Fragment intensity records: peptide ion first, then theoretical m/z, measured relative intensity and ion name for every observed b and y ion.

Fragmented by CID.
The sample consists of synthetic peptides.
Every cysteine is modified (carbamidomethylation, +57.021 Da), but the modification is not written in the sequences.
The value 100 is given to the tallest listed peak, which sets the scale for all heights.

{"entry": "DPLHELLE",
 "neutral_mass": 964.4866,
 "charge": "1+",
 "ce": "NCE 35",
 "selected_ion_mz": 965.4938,
 "peakList": [[326.1711, 1, "b3+"], [374.2286, 1, "y3+"], [463.2299, 5, "b4+"], [503.2711, 1, "y4+"], [592.2725, 20, "b5+"], [640.3301, 17, "y5+"], [705.3566, 55, "b6+"], [753.4141, 3, "y6+"], [818.4407, 100, "b7+"], [850.4669, 56, "y7+"]]}

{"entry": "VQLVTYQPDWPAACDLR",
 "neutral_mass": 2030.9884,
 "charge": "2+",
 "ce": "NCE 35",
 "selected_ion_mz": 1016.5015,
 "peakList": [[288.2030, 1, "y2+"], [341.2183, 4, "b3+"], [403.2299, 1, "y3+"], [440.2867, 3, "b4+"], [541.3344, 2, "b5+"], [552.2505, 1, "y9++"], [563.2606, 3, "y4+"], [600.7770, 1, "y10++"], [634.2977, 4, "y5+"], [664.8062, 1, "y11++"], [704.3978, 10, "b6+"], [705.3348, 2, "y6+"], [746.3379, 1, "y12++"], [796.8618, 1, "y13++"], [802.3876, 32, "y7+"], [832.4564, 21, "b7+"], [846.3959, 1, "y14++"], [902.9380, 5, "y15++"], [929.5091, 1, "b8+"], [966.9673, 1, "y16++"], [988.4669, 11, "y8+"], [1044.5360, 2, "b9+"], [1103.4939, 2, "y9+"], [1200.5466, 100, "y10+"], [1230.6154, 15, "b10+"], [1327.6681, 1, "b11+"], [1328.6052, 23, "y11+"], [1398.7052, 2, "b12+"], [1469.7423, 3, "b13+"], [1491.6686, 10, "y12+"], [1592.7162, 15, "y13+"], [1629.7729, 1, "b14+"], [1691.7847, 3, "y14+"], [1744.7999, 1, "b15+"], [1804.8687, 1, "y15+"], [1857.8840, 1, "b16+"]]}

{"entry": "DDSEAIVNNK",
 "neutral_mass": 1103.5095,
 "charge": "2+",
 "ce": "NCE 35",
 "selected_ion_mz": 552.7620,
 "peakList": [[231.0612, 8, "b2+"], [261.1557, 8, "y2+"], [294.1792, 1, "y5++"], [318.0932, 5, "b3+"], [375.1987, 64, "y3+"], [394.2191, 1, "y7++"], [437.7351, 10, "y8++"], [447.1358, 15, "b4+"], [474.2671, 100, "y4+"], [495.2485, 17, "y9++"], [518.1729, 31, "b5+"], [587.3511, 48, "y5+"], [631.2570, 69, "b6+"], [658.3882, 52, "y6+"], [730.3254, 46, "b7+"], [787.4308, 12, "y7+"], [844.3683, 8, "b8+"], [874.4629, 19, "y8+"], [958.4113, 4, "b9+"], [989.4898, 1, "y9+"]]}

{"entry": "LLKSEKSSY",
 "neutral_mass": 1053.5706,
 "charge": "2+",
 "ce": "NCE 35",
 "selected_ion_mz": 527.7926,
 "peakList": [[182.0812, 6, "y1+"], [227.1754, 12, "b2+"], [269.1132, 7, "y2+"], [307.1450, 1, "y5++"], [350.2236, 1, "b6++"], [355.2704, 4, "b3+"], [356.1452, 3, "y3+"], [393.7396, 1, "b7++"], [414.7085, 100, "y7++"], [437.2556, 11, "b8++"], [442.3024, 6, "b4+"], [471.2505, 26, "y8++"], [484.2402, 8, "y4+"], [571.3450, 6, "b5+"], [613.2828, 10, "y5+"], [699.4399, 11, "b6+"], [700.3148, 70, "y6+"], [786.4720, 5, "b7+"], [828.4098, 55, "y7+"], [873.5040, 5, "b8+"], [941.4938, 3, "y8+"]]}

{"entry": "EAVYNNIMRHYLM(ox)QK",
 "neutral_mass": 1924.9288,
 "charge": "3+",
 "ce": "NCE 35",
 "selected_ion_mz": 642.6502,
 "peakList": [[201.0870, 5, "b2+"], [268.1490, 1, "y4++"], [275.1714, 2, "y2+"], [300.1554, 3, "b3+"], [418.2102, 8, "y6++"], [422.2068, 5, "y3+"], [463.2187, 2, "b4+"], [496.2607, 12, "y7++"], [535.2908, 25, "y4+"], [546.2687, 2, "b9++"], [561.7810, 30, "y8++"], [577.2617, 8, "b5+"], [614.7982, 23, "b10++"], [618.3230, 23, "y9++"], [675.3445, 44, "y10++"], [691.3046, 2, "b6+"], [696.3299, 10, "b11++"], [698.3542, 14, "y5+"], [732.3660, 91, "y11++"], [813.8976, 95, "y12++"], [826.3896, 8, "b13++"], [835.4131, 11, "y6+"], [863.4318, 100, "y13++"], [890.4189, 30, "b14++"], [898.9504, 6, "y14++"], [935.4291, 2, "b8+"], [991.5142, 1, "y7+"], [1091.5303, 1, "b9+"], [1391.6525, 1, "b11+"]]}

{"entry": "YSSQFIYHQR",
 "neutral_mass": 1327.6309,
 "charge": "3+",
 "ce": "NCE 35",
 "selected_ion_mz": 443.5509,
 "peakList": [[175.1190, 1, "y1+"], [220.6219, 1, "y3++"], [251.1026, 9, "b2+"], [302.1535, 2, "y4++"], [303.1775, 2, "y2+"], [338.1347, 1, "b3+"], [358.6956, 3, "y5++"], [432.2298, 18, "y6++"], [440.2365, 1, "y3+"], [466.1932, 1, "b4+"], [496.2591, 3, "y7++"], [513.7376, 1, "b8++"], [539.7751, 100, "y8++"], [583.2911, 62, "y9++"], [603.2997, 4, "y4+"], [613.2617, 1, "b5+"], [716.3839, 1, "y5+"], [726.3457, 1, "b6+"], [863.4523, 2, "y6+"], [889.4091, 1, "b7+"], [991.5108, 1, "y7+"]]}

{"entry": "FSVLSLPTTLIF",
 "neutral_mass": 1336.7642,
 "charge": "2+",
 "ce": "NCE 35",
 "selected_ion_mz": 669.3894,
 "peakList": [[235.1077, 1, "b2+"], [279.1703, 7, "y2+"], [334.1761, 2, "b3+"], [392.2544, 7, "y3+"], [447.2602, 9, "b4+"], [493.3021, 5, "y4+"], [534.2922, 20, "b5+"], [594.3497, 7, "y5+"], [647.3763, 76, "b6+"], [691.4025, 100, "y6+"], [744.4291, 3, "b7+"], [804.4866, 17, "y7+"], [845.4767, 3, "b8+"], [891.5186, 9, "y8+"], [946.5244, 2, "b9+"], [1004.6027, 3, "y9+"], [1059.6085, 16, "b10+"], [1103.6710, 1, "y10+"], [1172.6925, 7, "b11+"], [1190.7031, 1, "y11+"]]}

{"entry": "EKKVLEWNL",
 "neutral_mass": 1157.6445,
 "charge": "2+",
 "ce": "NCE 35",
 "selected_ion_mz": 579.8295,
 "peakList": [[243.1577, 7, "b4++"], [246.1448, 16, "y2+"], [258.1448, 1, "b2+"], [364.2211, 2, "b6++"], [386.2398, 9, "b3+"], [432.2242, 39, "y3+"], [451.2607, 7, "y7++"], [457.2607, 5, "b7++"], [485.3082, 14, "b4+"], [514.2822, 94, "b8++"], [515.3082, 44, "y8++"], [561.2667, 100, "y4+"], [598.3923, 18, "b5+"], [674.3508, 25, "y5+"], [727.4349, 27, "b6+"], [773.4192, 4, "y6+"], [901.5142, 23, "y7+"], [913.5142, 25, "b7+"], [1027.5571, 7, "b8+"], [1029.6091, 1, "y8+"]]}

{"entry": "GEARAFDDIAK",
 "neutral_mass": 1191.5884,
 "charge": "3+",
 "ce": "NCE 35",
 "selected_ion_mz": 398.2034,
 "peakList": [[147.1128, 1, "y1+"], [166.1206, 1, "y3++"], [187.0713, 23, "b2+"], [207.6084, 1, "b4++"], [218.1499, 1, "y2+"], [223.6341, 1, "y4++"], [243.1270, 1, "b5++"], [258.1085, 1, "b3+"], [281.1476, 1, "y5++"], [316.6612, 6, "b6++"], [331.2340, 3, "y3+"], [354.6818, 2, "y6++"], [374.1747, 4, "b7++"], [390.2003, 1, "y7++"], [414.2096, 2, "b4+"], [431.6881, 2, "b8++"], [446.2609, 6, "y4+"], [468.2509, 5, "y8++"], [485.2467, 1, "b5+"], [488.2302, 2, "b9++"], [503.7694, 100, "y9++"], [561.2878, 12, "y5+"], [568.2908, 1, "y10++"], [632.3151, 1, "b6+"], [708.3563, 1, "y6+"], [747.3420, 1, "b7+"], [779.3934, 1, "y7+"], [862.3690, 1, "b8+"], [975.4531, 1, "b9+"]]}

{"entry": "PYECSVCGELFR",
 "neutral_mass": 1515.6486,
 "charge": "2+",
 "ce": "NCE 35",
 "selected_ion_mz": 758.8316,
 "peakList": [[261.1234, 20, "b2+"], [322.1874, 11, "y2+"], [390.1660, 29, "b3+"], [391.1867, 3, "y6++"], [435.2714, 23, "y3+"], [484.2369, 1, "y8++"], [550.1966, 21, "b4+"], [564.2523, 9, "y9++"], [564.3140, 9, "y4+"], [621.3355, 45, "y5+"], [628.7736, 4, "y10++"], [637.2286, 5, "b5+"], [710.3052, 11, "y11++"], [736.2971, 12, "b6+"], [781.3661, 100, "y6+"], [880.4346, 33, "y7+"], [896.3277, 8, "b7+"], [953.3492, 2, "b8+"], [967.4666, 57, "y8+"], [1082.3917, 13, "b9+"], [1127.4972, 77, "y9+"], [1195.4758, 10, "b10+"], [1256.5398, 83, "y10+"], [1342.5442, 9, "b11+"], [1419.6031, 11, "y11+"]]}